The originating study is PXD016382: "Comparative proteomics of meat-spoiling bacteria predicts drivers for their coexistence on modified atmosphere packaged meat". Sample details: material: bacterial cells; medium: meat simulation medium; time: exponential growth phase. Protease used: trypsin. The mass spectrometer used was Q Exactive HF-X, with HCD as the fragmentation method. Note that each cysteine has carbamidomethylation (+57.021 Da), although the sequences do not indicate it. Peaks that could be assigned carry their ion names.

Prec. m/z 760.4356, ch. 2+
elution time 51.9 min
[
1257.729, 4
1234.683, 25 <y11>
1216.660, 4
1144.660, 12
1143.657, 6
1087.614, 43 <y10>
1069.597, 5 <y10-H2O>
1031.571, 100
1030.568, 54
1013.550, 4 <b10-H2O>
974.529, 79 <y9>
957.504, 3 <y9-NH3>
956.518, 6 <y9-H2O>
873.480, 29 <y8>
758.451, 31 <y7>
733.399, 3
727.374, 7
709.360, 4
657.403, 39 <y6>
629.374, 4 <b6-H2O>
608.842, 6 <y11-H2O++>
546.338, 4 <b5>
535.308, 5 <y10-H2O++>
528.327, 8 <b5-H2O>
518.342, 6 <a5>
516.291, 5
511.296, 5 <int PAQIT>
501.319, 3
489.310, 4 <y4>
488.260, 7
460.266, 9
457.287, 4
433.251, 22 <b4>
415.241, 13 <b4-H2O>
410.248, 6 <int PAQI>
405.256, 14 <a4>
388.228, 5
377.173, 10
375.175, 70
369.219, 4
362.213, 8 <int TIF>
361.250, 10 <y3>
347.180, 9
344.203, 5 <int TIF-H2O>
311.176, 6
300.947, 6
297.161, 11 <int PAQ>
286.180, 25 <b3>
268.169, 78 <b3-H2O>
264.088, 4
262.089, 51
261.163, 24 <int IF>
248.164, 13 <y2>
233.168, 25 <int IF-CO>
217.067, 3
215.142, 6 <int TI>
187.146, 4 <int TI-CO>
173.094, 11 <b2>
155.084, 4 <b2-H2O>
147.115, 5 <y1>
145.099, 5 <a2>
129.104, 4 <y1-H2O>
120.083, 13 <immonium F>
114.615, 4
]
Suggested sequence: ATIFLTDTPAQITK (99%)
Modifications: none; Monoisotopic mass: 1518.8294 Da; Error: +17.9 ppm; Bonds covered: 11 of 13; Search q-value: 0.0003; Observed mass: 1518.857 Da; Residues the ladder does not order: A1-T2, P9-A10